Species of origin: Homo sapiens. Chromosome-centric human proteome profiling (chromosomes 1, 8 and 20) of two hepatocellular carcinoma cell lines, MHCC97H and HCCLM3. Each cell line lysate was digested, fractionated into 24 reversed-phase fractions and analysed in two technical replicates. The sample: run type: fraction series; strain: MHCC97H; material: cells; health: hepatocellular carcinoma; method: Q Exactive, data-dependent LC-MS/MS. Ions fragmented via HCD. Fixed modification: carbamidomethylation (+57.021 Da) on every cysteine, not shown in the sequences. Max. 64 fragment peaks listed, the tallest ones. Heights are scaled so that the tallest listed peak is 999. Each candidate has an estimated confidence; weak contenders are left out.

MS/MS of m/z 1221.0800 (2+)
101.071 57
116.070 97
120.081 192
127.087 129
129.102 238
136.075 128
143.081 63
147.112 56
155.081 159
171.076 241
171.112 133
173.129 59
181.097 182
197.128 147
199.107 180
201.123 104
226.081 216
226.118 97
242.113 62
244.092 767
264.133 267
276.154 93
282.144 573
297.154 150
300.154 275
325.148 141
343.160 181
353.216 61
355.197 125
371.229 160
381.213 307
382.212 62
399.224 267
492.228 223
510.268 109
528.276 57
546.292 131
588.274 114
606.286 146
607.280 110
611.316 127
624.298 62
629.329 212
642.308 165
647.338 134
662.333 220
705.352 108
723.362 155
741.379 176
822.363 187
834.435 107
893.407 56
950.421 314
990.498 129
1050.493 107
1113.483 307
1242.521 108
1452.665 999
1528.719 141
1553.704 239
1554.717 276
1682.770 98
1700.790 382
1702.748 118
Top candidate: ENVPTTVFTPLEYGACGLSEEK
Confidence: 99%
Mods: only the fixed ones | Calculated mass: 2440.1468 Da | Mass error: -0.6 ppm | Cleavages seen: 15 of 21 | Protein match: Thioredoxin reductase 1, cytoplasmic (TXNRD1, Q16881) | Protein positions: 518-539 | Taxon: Homo sapiens | Observed mass: 2440.145 Da | Residues the ladder does not order: E1-N2, P4-T6, P10-L11, G17-L18, S19-E20
Peak annotations:
120.081,imm(F)
129.102,y1-H2O+
136.075,imm(Y)
147.112,y1+
171.112,int. GL
173.129,int. TV-CO
181.097,int. PT-H2O
197.128,int. VP
199.107,int. PT
201.123,int. TV
226.081,b2-H2O+
244.092,b2+
276.154,y2+
282.144,int. PTT-H2O
300.154,int. PTT
325.148,b3-H2O+
343.160,b3+
399.224,int. VPTT
492.228,y4+
546.292,int. PTTVF
624.298,b6-H2O+
642.308,b6+
647.338,int. PTTVFT
662.333,y6+
723.362,b7-H2O+
741.379,b7+
822.363,y7+
893.407,y8+
950.421,y9+
1113.483,y10+
1242.521,y11+
1452.665,y13+
1553.704,y14+
1554.717,y14+ M+1
1682.770,y15-H2O+
1700.790,y15+